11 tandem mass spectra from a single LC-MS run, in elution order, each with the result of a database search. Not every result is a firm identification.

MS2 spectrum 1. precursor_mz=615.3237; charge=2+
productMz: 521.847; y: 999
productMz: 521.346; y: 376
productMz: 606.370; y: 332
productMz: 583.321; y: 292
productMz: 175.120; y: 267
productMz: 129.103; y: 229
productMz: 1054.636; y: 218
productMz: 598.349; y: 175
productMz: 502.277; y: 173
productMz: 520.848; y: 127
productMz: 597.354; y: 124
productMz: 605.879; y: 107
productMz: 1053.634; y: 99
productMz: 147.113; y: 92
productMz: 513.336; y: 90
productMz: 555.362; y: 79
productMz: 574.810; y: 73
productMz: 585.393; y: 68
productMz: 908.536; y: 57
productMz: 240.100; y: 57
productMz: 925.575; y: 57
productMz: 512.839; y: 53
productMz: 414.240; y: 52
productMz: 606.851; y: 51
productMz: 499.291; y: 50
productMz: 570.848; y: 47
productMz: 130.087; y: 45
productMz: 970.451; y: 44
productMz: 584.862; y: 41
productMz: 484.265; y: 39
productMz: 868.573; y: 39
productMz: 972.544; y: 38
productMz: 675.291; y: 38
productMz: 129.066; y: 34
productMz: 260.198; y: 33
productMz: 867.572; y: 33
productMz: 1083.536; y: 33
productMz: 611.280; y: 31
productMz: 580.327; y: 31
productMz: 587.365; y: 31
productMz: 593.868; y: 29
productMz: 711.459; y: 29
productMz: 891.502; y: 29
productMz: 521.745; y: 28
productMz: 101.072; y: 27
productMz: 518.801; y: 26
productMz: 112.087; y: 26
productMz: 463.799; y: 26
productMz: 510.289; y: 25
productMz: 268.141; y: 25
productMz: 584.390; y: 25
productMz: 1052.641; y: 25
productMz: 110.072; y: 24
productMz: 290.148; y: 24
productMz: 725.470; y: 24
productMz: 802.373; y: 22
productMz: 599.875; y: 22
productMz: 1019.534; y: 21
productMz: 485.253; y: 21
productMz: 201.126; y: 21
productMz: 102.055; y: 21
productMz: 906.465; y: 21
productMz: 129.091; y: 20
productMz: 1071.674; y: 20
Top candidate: (+42.01)-SQNM(+15.99)RPPTLK (prob. 90%)
Peak annotations: {"147.113": "y1", "260.198": "y2", "555.362": "y5", "711.459": "y6", "972.544": "y8", "675.291": "b5", "970.451": "b8", "1083.536": "b9", "129.103": "y1-H2O", "130.087": "y1-NH3", "908.536": "y8-CH4SO", "240.100": "b2-H2O", "1019.534": "b9-CH4SO", "102.055": "a1", "583.321": "precursor-CH4SO++", "101.072": "imm Q", "112.087": "imm R-NH3"}

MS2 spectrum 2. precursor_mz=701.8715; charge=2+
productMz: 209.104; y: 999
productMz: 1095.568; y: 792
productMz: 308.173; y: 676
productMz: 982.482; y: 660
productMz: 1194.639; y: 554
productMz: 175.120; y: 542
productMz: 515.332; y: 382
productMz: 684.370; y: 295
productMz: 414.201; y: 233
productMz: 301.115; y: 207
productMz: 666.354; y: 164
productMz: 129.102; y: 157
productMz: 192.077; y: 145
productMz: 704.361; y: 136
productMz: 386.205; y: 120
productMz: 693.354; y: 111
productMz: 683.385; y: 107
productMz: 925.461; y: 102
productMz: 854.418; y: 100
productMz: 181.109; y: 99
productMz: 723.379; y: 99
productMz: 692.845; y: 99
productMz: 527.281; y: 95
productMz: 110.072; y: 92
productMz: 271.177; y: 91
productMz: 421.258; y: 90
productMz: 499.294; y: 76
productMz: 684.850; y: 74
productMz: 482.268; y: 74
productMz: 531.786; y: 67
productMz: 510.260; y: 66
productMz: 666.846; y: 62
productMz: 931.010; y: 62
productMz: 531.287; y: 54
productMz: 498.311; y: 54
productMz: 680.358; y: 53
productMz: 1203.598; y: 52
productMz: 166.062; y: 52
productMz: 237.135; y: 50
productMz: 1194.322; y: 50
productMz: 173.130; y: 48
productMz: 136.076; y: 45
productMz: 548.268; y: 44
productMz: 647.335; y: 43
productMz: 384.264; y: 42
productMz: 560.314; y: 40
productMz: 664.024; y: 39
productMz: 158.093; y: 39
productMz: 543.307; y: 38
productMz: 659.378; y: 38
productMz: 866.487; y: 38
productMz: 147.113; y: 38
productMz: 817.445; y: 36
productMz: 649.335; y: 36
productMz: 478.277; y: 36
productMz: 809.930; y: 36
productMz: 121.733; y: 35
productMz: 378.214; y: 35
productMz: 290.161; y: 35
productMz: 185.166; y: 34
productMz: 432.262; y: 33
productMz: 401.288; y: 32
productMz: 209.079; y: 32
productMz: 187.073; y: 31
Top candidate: AHVLGAMYQSGLR (prob. 99%)
Peak annotations: {"175.120": "y1", "432.262": "y4", "560.314": "y5", "723.379": "y6", "854.418": "y7", "925.461": "y8", "982.482": "y9", "1095.568": "y10", "1194.639": "y11", "666.354": "y12++", "209.104": "b2", "308.173": "b3", "421.258": "b4", "478.277": "b5", "680.358": "b7", "158.093": "y1-NH3", "271.177": "y2-NH3", "290.161": "b3-H2O", "181.109": "a2", "693.354": "precursor-NH3++", "237.135": "int(HV)", "386.205": "int(QSGL)", "110.072": "imm H", "136.076": "imm Y"}

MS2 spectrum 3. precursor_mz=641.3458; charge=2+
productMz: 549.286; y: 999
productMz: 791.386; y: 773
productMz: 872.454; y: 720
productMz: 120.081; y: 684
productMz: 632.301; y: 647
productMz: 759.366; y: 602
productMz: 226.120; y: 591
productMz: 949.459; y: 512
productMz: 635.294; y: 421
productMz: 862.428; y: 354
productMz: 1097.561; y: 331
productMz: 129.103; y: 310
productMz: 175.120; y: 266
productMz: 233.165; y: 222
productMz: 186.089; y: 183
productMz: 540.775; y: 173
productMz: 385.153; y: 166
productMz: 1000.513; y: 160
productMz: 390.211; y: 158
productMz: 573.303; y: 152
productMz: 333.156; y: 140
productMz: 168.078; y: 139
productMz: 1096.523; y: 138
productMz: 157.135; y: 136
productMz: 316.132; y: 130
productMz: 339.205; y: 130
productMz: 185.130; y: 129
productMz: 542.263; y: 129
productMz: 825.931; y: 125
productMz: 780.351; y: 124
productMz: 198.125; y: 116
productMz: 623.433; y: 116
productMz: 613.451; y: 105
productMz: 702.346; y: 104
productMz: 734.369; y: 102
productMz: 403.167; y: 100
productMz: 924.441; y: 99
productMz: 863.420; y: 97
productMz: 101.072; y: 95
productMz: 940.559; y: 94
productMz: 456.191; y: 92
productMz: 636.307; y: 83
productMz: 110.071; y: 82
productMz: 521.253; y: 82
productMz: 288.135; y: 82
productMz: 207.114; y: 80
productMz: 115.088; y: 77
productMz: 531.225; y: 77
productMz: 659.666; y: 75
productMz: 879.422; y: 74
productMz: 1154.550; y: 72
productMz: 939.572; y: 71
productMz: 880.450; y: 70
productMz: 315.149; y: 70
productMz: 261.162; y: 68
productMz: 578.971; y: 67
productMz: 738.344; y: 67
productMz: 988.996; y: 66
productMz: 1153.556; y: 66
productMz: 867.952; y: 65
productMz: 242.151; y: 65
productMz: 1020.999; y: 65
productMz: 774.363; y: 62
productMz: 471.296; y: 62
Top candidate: ALPQLGETAPER (prob. 99%)
Peak annotations: {"175.120": "y1", "573.303": "y5", "702.346": "y6", "759.366": "y7", "872.454": "y8", "1000.513": "y9", "1097.561": "y10", "549.286": "y10++", "185.130": "b2", "540.775": "y10-NH3++", "157.135": "a2", "339.205": "int(LPQ)", "101.072": "imm Q"}
Likely interfering peptide: QGFSAGVNMTGGR, 2+, precursor 641.31. Ions: b2 186.089, b3 333.156, y4 390.211, y5 521.253, y6 635.294, y7 734.369, y8 791.386, y9 862.428, y10 949.459, y11 1096.523, y12 1153.556

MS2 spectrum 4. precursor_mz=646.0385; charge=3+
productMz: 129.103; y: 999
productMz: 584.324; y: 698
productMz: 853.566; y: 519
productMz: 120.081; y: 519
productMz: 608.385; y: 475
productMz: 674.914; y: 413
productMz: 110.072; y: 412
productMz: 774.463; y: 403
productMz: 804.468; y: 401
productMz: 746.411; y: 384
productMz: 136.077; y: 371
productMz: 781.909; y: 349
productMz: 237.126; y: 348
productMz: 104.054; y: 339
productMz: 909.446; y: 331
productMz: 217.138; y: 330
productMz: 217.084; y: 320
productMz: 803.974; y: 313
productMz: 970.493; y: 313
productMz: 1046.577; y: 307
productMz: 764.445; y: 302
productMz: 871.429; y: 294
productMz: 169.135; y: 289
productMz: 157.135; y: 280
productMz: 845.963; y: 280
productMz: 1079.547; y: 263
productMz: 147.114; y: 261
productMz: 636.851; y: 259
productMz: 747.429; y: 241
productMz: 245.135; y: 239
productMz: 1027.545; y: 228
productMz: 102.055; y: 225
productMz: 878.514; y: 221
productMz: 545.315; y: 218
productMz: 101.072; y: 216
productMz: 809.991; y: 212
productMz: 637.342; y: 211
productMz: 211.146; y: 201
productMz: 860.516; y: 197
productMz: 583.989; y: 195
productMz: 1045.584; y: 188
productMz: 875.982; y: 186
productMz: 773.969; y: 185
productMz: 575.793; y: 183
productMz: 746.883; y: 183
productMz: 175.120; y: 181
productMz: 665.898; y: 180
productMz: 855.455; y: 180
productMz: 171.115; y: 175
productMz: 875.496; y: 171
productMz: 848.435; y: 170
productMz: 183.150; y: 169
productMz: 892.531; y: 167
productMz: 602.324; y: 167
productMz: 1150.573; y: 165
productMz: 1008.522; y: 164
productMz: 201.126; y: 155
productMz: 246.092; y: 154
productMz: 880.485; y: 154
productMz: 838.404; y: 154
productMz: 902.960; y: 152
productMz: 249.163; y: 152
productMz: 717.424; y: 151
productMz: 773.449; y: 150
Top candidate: TDIYLDPLIKPLGVNHK (prob. 90%)
Peak annotations: {"147.114": "y1", "764.445": "y7", "608.385": "y11++", "665.898": "y12++", "803.974": "y14++", "860.516": "y15++", "217.084": "b2", "129.103": "y1-H2O", "110.072": "imm H", "136.077": "imm Y"}

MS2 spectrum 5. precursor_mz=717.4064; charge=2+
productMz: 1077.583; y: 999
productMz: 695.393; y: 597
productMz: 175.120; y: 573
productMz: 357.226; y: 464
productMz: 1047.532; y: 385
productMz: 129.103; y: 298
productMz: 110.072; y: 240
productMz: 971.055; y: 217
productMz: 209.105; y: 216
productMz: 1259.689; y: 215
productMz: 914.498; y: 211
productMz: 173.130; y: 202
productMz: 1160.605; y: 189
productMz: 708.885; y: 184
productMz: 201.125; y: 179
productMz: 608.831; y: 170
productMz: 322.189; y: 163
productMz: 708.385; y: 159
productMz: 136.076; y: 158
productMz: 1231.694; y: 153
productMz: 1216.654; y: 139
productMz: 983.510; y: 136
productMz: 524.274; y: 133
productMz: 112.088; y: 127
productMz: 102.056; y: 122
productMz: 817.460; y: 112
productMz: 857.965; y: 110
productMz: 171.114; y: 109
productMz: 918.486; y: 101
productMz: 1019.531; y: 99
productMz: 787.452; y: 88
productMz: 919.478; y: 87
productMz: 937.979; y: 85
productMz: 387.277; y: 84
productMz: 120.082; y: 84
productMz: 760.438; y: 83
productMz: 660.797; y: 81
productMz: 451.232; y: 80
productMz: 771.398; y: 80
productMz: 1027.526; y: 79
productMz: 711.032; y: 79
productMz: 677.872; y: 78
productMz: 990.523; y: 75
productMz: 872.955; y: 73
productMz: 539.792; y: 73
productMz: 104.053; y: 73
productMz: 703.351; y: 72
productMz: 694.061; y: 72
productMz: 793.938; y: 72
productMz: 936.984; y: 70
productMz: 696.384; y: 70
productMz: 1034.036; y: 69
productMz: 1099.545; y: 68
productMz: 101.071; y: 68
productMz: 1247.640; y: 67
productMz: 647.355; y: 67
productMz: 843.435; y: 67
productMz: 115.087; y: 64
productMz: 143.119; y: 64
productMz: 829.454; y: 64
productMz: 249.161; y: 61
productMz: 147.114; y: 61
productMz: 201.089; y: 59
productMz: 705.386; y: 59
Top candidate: TVRPYGLMELVR (prob. 99%)
Peak annotations: {"175.120": "y1", "387.277": "y3", "647.355": "y5", "760.438": "y6", "817.460": "y7", "1077.583": "y9", "201.125": "b2", "357.226": "b3", "787.452": "b7", "918.486": "b8", "1047.532": "b9", "524.274": "b9++", "1160.605": "b10", "1259.689": "b11", "1216.654": "y10-NH3", "608.831": "y10-NH3++", "451.232": "b8-NH3++", "173.130": "a2", "1231.694": "a11", "708.385": "precursor-H2O++", "708.885": "precursor-NH3++", "143.119": "int(GL-CO)", "171.114": "int(GL)", "102.056": "imm E", "104.053": "imm M", "112.088": "imm R-NH3", "136.076": "imm Y"}

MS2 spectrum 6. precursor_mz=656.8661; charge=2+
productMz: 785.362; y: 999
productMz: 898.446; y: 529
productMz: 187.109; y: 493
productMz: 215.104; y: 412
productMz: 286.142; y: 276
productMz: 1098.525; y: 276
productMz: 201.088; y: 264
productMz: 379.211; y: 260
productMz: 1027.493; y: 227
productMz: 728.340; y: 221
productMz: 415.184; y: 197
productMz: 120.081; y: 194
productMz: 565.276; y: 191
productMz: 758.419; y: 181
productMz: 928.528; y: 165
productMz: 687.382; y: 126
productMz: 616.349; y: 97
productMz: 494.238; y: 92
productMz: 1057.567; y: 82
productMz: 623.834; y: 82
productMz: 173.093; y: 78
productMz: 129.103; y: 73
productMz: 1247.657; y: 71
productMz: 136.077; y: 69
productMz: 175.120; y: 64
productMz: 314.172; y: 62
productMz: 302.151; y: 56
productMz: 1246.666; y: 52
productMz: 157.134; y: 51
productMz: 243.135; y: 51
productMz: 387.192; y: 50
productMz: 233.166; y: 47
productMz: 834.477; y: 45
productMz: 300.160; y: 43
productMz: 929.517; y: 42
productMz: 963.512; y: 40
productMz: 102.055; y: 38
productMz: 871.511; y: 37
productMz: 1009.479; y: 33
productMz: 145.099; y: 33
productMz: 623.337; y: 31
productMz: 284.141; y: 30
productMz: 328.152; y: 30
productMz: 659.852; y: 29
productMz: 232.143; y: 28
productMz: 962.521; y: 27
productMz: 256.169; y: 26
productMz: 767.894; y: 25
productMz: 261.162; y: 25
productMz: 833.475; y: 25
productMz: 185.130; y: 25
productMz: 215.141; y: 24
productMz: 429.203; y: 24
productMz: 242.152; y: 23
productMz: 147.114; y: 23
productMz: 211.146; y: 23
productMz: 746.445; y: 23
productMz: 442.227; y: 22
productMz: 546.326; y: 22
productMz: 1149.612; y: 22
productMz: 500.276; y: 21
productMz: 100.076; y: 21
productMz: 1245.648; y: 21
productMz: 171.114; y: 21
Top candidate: AALEGLAAGLAAER (prob. 90%)
Peak annotations: {"175.120": "y1", "616.349": "y6", "687.382": "y7", "758.419": "y8", "871.511": "y9", "928.528": "y10", "1057.567": "y11", "256.169": "b3", "442.227": "b5", "102.055": "imm E"}
Likely interfering peptide: DVAELGYADFGR, 2+, precursor 656.81. Ions: b2 215.104, y2 232.143, b3 286.142, y3 379.211, b4 415.184, y4 494.238, y5 565.276, y6 728.340, y7 785.362, y8 898.446, y9 1027.493, y10 1098.525

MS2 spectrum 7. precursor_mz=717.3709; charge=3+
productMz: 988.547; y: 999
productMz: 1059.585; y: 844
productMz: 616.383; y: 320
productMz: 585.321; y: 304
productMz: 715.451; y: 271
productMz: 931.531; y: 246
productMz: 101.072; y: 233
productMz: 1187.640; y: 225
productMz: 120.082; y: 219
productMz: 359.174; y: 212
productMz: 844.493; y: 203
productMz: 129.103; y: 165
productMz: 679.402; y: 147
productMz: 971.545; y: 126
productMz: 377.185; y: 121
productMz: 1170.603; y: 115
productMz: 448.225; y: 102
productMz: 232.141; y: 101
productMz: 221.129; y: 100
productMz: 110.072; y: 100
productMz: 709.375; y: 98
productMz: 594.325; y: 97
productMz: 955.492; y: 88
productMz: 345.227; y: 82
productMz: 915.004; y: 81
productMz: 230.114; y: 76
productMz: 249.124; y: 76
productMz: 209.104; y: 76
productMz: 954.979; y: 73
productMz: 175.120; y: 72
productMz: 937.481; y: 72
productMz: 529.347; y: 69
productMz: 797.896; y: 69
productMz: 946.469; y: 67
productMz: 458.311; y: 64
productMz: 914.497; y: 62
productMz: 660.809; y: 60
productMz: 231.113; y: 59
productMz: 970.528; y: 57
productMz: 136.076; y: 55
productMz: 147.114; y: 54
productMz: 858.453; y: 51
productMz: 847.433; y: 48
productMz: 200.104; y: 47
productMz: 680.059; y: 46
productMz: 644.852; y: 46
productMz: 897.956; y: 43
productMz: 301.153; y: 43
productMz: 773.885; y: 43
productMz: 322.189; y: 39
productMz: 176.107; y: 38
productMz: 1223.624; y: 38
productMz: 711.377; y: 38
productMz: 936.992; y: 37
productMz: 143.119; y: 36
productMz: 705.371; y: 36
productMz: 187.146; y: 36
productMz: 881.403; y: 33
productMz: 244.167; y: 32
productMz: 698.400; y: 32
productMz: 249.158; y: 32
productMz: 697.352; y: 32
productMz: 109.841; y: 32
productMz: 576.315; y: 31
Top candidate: AGINTVEELTLKTEEDM(+15.99)IK (prob. 90%)
Peak annotations: {"147.114": "y1", "881.403": "y7", "1223.624": "y10", "797.896": "y13++", "847.433": "y14++", "897.956": "y15++", "954.979": "y16++", "129.103": "y1-H2O", "946.469": "y16-NH3++", "101.072": "a2", "711.377": "precursor-H2O+++"}

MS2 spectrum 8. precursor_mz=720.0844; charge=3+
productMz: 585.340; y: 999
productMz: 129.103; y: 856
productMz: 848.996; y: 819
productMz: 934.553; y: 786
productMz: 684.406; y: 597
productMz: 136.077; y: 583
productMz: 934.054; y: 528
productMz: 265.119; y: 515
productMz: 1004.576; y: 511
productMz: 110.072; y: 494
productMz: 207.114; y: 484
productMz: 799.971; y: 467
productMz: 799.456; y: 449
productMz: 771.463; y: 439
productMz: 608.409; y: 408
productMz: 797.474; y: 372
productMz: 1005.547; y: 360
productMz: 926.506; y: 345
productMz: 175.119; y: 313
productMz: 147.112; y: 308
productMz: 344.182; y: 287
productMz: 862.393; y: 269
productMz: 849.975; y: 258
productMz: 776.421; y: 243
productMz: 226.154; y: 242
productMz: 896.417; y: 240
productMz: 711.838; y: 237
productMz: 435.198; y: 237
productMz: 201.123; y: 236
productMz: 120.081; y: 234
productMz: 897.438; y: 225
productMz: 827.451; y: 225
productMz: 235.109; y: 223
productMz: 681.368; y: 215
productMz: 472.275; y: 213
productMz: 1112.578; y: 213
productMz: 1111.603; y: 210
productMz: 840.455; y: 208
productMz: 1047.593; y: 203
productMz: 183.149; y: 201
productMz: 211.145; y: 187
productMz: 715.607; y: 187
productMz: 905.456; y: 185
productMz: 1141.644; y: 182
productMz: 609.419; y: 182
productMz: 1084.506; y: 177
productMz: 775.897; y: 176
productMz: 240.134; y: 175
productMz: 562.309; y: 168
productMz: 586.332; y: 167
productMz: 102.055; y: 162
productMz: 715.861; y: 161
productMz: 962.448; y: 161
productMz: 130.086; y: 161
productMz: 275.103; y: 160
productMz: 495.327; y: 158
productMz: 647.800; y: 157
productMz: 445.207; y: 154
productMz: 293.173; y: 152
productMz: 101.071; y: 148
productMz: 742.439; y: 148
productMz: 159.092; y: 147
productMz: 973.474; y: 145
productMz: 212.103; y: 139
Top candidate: PKVAVLPGDGIGQEIVPEAIR (prob. 90%)
Peak annotations: {"175.119": "y1", "585.340": "y5", "293.173": "y5++", "684.406": "y6", "797.474": "y7", "1111.603": "y10", "775.897": "y15++", "226.154": "b2", "495.327": "b5", "608.409": "b6", "934.553": "b10", "681.368": "b14++", "827.451": "b17-NH3++", "101.071": "imm Q", "102.055": "imm E"}

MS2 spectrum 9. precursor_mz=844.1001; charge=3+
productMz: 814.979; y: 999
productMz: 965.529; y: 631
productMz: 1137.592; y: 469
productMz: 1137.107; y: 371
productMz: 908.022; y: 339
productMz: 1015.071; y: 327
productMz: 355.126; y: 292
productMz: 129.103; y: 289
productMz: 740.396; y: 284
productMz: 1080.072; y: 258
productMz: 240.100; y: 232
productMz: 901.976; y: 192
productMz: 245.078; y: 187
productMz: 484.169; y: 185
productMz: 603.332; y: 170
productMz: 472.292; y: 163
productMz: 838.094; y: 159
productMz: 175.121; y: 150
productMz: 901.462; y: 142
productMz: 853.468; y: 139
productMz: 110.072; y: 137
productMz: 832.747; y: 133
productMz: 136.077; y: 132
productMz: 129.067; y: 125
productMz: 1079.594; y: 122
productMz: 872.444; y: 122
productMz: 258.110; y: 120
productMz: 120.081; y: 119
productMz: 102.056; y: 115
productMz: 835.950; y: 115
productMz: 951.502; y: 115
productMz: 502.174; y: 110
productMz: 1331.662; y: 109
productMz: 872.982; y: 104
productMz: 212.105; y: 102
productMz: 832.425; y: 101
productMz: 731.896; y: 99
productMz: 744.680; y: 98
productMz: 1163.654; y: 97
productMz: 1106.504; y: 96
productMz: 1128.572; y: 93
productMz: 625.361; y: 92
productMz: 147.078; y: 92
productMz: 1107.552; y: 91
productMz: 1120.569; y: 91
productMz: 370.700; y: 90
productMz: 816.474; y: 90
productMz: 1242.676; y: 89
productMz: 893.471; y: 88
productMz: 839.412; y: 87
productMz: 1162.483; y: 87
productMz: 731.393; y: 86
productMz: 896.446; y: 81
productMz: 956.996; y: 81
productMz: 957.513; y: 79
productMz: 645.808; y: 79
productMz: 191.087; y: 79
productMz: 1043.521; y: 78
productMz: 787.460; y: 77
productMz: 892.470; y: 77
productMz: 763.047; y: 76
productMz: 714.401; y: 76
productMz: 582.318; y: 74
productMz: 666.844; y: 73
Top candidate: EQDEVDADPLRVPNVIHMPLSR (prob. 99%)
Peak annotations: {"175.121": "y1", "472.292": "y4", "603.332": "y5", "740.396": "y6", "370.700": "y6++", "853.468": "y7", "1163.654": "y10", "582.318": "y10++", "814.979": "y14++", "908.022": "y16++", "965.529": "y17++", "1015.071": "y18++", "1079.594": "y19++", "1137.107": "y20++", "258.110": "b2", "502.174": "b4", "839.412": "b15++", "956.996": "y17-NH3++", "1128.572": "y20-NH3++", "240.100": "b2-H2O", "355.126": "b3-H2O", "484.169": "b4-H2O", "102.056": "a1", "838.094": "precursor-H2O+++", "212.105": "int(PN)", "245.078": "int(DE)", "110.072": "imm H"}

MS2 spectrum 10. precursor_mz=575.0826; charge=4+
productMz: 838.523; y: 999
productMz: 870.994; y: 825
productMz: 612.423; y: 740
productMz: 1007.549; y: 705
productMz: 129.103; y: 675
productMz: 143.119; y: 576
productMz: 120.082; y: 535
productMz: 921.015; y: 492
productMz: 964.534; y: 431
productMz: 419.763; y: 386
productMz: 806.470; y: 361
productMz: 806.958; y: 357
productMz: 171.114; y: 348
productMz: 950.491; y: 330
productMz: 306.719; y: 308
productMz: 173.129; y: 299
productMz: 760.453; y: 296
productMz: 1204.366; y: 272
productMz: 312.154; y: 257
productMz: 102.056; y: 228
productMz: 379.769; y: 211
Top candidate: IGISSVEELFRDIPEPVRLK (prob. 90%)
Peak annotations: {"612.423": "y5", "838.523": "y7", "419.763": "y7++", "806.470": "y13++", "870.994": "y14++", "171.114": "b2", "129.103": "y1-H2O", "143.119": "a2", "102.056": "imm E", "120.082": "imm F"}

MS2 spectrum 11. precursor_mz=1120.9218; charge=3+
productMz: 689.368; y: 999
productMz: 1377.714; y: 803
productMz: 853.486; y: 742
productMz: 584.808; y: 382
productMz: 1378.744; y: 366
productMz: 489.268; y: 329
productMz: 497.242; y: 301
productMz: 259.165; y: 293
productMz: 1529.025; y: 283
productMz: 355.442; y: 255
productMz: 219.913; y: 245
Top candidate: QANVTDGAVIQAIFAELQNPPSGWPGPLPSGTK (prob. 60%)
Peak annotations: {"489.268": "y5", "853.486": "y9", "1377.714": "y14", "689.368": "y14++", "497.242": "b5-NH3"}

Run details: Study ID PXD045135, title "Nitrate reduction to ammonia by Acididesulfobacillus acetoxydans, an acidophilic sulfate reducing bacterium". The material is from Acididesulfobacillus acetoxydans. Sample details: strain: DSM 29876; material: cells; medium: anoxic basal medium with glycerol and yeast extract; time: mid-exponential phase; treatment: nitrate as electron acceptor (20 mM nitrate). enzyme=trypsin. Instrument: Orbitrap Exploris 480; fragmentation: HCD.